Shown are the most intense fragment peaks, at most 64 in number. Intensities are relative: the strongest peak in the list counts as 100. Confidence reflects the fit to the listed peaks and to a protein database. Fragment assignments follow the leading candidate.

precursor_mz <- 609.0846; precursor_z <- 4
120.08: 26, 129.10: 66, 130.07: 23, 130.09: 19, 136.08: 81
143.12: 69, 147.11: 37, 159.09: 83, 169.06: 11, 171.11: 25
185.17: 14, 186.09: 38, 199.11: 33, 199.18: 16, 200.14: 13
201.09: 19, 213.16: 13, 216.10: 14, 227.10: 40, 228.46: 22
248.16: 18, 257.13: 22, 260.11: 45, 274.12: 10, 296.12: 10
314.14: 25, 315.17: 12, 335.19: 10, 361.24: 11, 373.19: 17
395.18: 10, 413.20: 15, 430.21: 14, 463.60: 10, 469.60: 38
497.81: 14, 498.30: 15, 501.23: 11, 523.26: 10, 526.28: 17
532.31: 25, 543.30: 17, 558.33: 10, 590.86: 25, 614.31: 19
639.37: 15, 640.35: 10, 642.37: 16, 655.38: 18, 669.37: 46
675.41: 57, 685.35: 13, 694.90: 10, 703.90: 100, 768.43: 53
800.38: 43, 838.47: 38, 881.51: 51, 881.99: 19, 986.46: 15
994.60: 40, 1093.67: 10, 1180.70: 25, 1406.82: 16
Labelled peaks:
ion	m/z
y1-H2O	129.10
y1-NH3	130.09
a2	143.12
y1	147.11
b2	171.11
internal-LV-CO	185.17
internal-GQ	186.09
internal-EP-CO	199.11
internal-AK	200.14
internal-AE	201.09
internal-LV	213.16
internal-EP	227.10
internal-GQA	257.13
internal-MQ	260.11
internal-PES-H2O	296.12
internal-PES	314.14
y6^2	335.19
internal-PESV	413.20
b4	430.21
y13^3	469.60
y9^2	497.81
y5	532.31
b5	543.30
y11^2	590.86
internal-PESVLL	639.37
b6	642.37
y12^2	655.38
y6	669.37
y13-H2O^2	694.90
y13^2	703.90
y7	768.43
y8	881.51
y9	994.60
y10	1093.67
y11	1180.70
y13	1406.82
Candidates:
#1 GIMQLVGQAEPESVLLVHGEAKK | near certain, 99%
Modifications: none
Explained intensity: 62%
Bonds covered: 14 of 22
From protein: Integrator complex subunit 11 (INTS11, Q5TA45)
Measured neutral mass: 2432.309 Da
Order taken from the database: G1-I2, M3-Q4, G7-E10, G19-K22
Likely also present: KEENLADWYSQVITK, charge 3, m/z 608.64; its peaks: y2 248.16, y3 361.24, b4 501.23, b5 614.31, y6 675.41, b6 685.35, b7 800.38, y7 838.47, b8 986.46

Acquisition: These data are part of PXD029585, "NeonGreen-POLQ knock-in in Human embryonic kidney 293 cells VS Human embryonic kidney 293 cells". Sample from Homo sapiens. Recorded for this sample: strain: HEK-293T; material: nuclear extract; extract: mNeonGreen-Trap immunoprecipitation. enzyme=trypsin. Acquisition details: instrument Orbitrap Exploris 480, fragmentation HCD.